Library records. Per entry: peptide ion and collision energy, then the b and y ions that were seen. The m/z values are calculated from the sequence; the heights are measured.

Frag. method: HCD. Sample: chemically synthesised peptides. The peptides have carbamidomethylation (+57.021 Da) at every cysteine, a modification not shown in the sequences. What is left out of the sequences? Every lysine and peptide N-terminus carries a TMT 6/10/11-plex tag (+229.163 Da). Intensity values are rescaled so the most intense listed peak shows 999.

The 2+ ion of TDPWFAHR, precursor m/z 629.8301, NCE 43
    175.119   999 y1
    312.178   70 y2
    331.218   170 b1
    383.215   60 y3
    446.245   889 b2
    530.283   60 y4
    543.298   90 b3
    729.377   150 b4
    813.415   679 y6
    876.445   90 b5
    928.442   20 y7
    947.482   30 b6

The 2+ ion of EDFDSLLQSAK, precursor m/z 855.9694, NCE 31
    359.213   260 b1
    376.276   440 y1
    447.313   250 y2
    474.240   699 b2
    534.345   490 y3
    621.308   140 b3
    662.403   400 y4
    736.335   999 b4
    775.488   380 y5
    823.367   230 b5
    888.572   130 y6
    936.451   320 b6
    975.604   829 y7
    1049.535   330 b7
    1090.631   140 y8
    1177.594   280 b8
    1237.699   380 y9
    1264.626   110 b9
    1335.663   130 b10
    1352.726   170 y10

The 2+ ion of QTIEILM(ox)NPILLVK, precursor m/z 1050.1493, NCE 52
    358.229   889 b1
    376.276   380 y1
    459.276   819 b2
    475.344   160 y2
    572.361   370 b3
    588.428   100 y3
    701.403   999 b4
    701.512   40 y4
    814.487   300 b5
    911.649   10 y6
    927.571   90 b6

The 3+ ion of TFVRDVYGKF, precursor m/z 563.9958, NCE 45
    166.086   60 y1
    331.218   500 b1
    367.232   260 b4++
    424.745   629 b5++
    478.286   999 b2
    523.344   170 y2
    577.355   420 b3
    580.366   739 y3
    743.429   460 y4
    842.497   150 y5
    848.483   60 b5
    957.524   100 y6
    1167.636   80 b8

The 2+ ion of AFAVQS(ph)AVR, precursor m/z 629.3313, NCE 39
    175.119   999 y1
    274.187   80 y2
    301.207   559 b1
    345.224   180 y3
    448.276   340 b2
    519.313   729 b3
    618.381   809 b4
    746.440   140 b5

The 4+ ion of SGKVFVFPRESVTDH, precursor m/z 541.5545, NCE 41
    156.077   999 y1
    271.104   130 y2
    317.202   40 b1
    366.244   90 b3++
    372.151   60 y3
    415.779   230 b4++
    471.220   20 y4
    489.313   380 b5++
    492.975   30 b9+++
    535.989   30 b10+++
    538.847   270 b6++
    564.999   50 b11+++
    612.381   150 b7++
    631.705   20 b13+++
    670.047   260 b14+++
    940.448   20 y8

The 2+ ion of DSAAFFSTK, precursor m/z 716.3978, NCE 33
    345.197   989 b1
    376.276   569 y1
    432.229   440 b2
    477.323   390 y2
    503.266   899 b3
    564.355   839 y3
    574.303   909 b4
    711.424   999 y4
    721.372   869 b5
    858.492   689 y5
    868.440   410 b6
    929.529   569 y6
    955.472   200 b7
    1000.567   230 y7
    1056.520   140 b8
    1087.599   509 y8